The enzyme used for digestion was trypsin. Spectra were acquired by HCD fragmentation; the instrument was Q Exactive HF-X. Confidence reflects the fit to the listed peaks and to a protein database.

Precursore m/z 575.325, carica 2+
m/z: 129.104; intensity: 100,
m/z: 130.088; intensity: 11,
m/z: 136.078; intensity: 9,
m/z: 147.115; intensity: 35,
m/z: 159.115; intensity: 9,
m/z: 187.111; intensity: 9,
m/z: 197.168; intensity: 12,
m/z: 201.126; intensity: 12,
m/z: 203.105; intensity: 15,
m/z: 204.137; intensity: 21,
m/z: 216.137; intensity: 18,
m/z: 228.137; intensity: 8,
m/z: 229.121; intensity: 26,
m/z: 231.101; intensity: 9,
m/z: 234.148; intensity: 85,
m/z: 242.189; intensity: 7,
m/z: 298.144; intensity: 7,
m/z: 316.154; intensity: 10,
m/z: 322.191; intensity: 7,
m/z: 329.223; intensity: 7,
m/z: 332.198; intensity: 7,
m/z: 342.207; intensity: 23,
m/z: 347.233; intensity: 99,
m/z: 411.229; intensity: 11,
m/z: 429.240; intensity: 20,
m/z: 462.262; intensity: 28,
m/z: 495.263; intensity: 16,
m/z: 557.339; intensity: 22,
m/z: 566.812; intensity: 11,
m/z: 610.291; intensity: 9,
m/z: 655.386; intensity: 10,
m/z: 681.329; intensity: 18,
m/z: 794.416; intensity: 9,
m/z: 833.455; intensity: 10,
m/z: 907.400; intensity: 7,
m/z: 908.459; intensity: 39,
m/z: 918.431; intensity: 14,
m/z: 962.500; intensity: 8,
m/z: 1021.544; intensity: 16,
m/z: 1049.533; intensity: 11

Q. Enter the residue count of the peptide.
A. Length: 10 residues.

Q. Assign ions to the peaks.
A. 147.12 -> y1 +K, 204.14 -> y2 +G, 332.20 -> y3 +Q, 495.26 -> y4 +Y, 610.29 -> y5 +D, 681.33 -> y6 +A, 794.42 -> y7 +L, 908.46 -> y8 +N, 1021.54 -> y9 +I, 242.19 -> b2 +KI, 655.39 -> b6, 129.10 -> y1-H2O, 130.09 -> y1-NH3, 187.11 -> y2-NH3, 566.81 -> parent-NH3++, 136.08 -> imm(Y)

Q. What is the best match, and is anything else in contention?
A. KINLADYQGK - 99%

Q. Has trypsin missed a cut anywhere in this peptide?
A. 1: after K1.